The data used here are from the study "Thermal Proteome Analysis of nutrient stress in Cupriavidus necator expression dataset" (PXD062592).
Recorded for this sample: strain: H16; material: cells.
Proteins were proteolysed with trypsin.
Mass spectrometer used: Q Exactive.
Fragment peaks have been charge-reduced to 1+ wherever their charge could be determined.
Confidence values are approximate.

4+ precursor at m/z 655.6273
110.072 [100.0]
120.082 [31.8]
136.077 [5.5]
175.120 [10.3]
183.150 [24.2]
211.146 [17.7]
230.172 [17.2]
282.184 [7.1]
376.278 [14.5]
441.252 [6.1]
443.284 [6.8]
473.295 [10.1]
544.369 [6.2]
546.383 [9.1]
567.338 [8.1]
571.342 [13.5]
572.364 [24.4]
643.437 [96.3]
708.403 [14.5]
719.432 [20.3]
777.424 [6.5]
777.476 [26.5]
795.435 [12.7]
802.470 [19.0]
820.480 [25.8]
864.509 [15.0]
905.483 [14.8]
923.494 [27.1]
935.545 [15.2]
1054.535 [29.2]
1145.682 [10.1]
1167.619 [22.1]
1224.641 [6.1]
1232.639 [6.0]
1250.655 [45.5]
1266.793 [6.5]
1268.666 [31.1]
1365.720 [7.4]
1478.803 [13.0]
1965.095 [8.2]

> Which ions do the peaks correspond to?
m/z 110.072: H immonium
m/z 120.082: F immonium
m/z 183.150: PL-CO internal
m/z 211.146: PL internal
m/z 230.172: cleaved tag
m/z 376.278: y1
m/z 443.284: b3
m/z 546.383: y3
m/z 571.342: b4
m/z 643.437: y4
m/z 708.403: b5
m/z 777.424: b6-H2O
m/z 795.435: b6
m/z 905.483: b7-H2O
m/z 923.494: b7
m/z 1054.535: b8
m/z 1167.619: b9
m/z 1250.655: b10-H2O
m/z 1268.666: b10
m/z 1365.720: b11
m/z 1478.803: b12

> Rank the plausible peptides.
1. [TMT6plex]-AAAQHSQMLTPLFTHIPGLK[TMT6plex]	secure